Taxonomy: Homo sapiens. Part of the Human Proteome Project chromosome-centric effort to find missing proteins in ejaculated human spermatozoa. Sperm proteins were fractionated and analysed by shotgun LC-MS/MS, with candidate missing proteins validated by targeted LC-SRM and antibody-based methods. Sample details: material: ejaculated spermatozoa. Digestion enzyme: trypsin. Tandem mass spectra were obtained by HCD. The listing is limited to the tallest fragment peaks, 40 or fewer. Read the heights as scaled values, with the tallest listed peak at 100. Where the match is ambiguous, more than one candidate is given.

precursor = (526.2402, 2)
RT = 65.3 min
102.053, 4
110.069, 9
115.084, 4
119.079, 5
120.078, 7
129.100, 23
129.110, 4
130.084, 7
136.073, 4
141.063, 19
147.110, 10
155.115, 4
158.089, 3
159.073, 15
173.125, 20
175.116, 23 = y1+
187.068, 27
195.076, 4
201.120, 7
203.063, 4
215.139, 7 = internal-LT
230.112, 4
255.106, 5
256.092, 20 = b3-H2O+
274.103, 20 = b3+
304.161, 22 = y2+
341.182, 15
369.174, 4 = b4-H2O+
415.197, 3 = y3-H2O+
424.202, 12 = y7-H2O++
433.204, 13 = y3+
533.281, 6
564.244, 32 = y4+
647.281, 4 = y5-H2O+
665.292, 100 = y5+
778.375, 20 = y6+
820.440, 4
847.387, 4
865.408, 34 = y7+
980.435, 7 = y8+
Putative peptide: ADSLTMEER (prob. 0.99)
Elemental formula: C41H70N12O18S; Error: +0.6 ppm; Explained intensity: 60%; Bonds covered: 8 of 8; From protein: Septin-12 (SEPTIN12, Q8IYM1); Protein's organism: Homo sapiens; Observed mass: 1050.466 Da; Order not fixed by the main ion series: none